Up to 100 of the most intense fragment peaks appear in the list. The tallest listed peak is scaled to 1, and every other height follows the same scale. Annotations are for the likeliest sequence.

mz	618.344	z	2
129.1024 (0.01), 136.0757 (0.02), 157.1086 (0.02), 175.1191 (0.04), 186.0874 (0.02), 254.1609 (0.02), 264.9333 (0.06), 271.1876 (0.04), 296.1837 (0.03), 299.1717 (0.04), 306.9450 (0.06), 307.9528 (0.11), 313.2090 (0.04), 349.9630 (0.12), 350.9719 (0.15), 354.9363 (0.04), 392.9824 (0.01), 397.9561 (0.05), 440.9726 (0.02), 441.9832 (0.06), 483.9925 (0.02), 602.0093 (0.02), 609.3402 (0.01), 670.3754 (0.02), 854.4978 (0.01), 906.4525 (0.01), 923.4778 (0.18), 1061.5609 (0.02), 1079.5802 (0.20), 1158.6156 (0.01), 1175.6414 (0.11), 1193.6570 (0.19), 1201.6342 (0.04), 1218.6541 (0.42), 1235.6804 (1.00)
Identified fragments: 175.1191 y1; 923.4778 y7; 1079.5802 y8; 313.2090 b2; 254.1609 b4 2+; 1061.5609 b8; 157.1086 y1-H2O; 906.4525 y7-NH3; 296.1837 b2-NH3; 609.3402 prec-H2O 2+; 1235.6804 prec; 136.0757 Imm-Y
Leading candidate: RRPPPFFYR (very strong)
Mods: none | Molecular formula: C60H86N18O11 | Intensity explained: 49% | Bonds covered: 4 of 8 | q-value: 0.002 | From protein: Y-box-binding protein 2 (Ybx2, Q9Z2C8) | Organism: Mus musculus | Measured neutral mass: 1234.673 Da | Residues whose order the peaks leave open: P5-Y8

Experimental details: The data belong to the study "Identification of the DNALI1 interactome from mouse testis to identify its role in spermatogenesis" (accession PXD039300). The analysed material came from Mus musculus. Conditions of this sample: material: testis; genotype: wild type; treatment: anti-DNALI1 immunoprecipitation; extract: anti-DNALI1 immunoprecipitate; method: Orbitrap Fusion HCD DDA. Digestion was done with trypsin. Note that fragments of known charge are reported as if singly charged.